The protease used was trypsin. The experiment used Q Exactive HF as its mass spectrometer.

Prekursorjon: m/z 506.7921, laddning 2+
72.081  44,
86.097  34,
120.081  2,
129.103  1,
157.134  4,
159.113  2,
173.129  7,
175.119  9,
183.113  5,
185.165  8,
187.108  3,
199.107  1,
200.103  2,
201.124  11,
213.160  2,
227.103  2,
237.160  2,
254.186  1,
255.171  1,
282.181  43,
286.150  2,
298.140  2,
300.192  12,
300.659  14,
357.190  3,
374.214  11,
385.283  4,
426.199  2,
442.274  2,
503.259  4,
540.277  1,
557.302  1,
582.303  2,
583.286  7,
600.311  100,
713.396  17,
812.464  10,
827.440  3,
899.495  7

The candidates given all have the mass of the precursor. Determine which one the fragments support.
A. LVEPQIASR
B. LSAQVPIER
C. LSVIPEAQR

LSVIPEAQR, choice C. Matching b and y ions: 3 for A, 4 for B and 10 for C.

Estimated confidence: 99%
Fragment assignments: 600.31 = y5, 72.08 = imm. V, 282.18 = b3-H2O, 86.10 = imm. L/I, 713.40 = y6, 300.66 = y5++, 300.19 = b3, 201.12 = b2, 374.21 = y3, 812.46 = y7, 175.12 = y1, 185.17 = int(VI-CO), 899.50 = y8, 583.29 = y5-NH3, 173.13 = a2, 183.11 = b2-H2O, 503.26 = y4, 357.19 = y3-NH3, 187.11 = int(SV), 227.10 = int(PE), 200.10 = int(AQ), 426.20 = int(PEAQ), 286.15 = y2-NH3, 298.14 = int(PEA), 159.11 = int(SV-CO), 213.16 = int(VI), 582.30 = y5-H2O, 199.11 = int(PE-CO)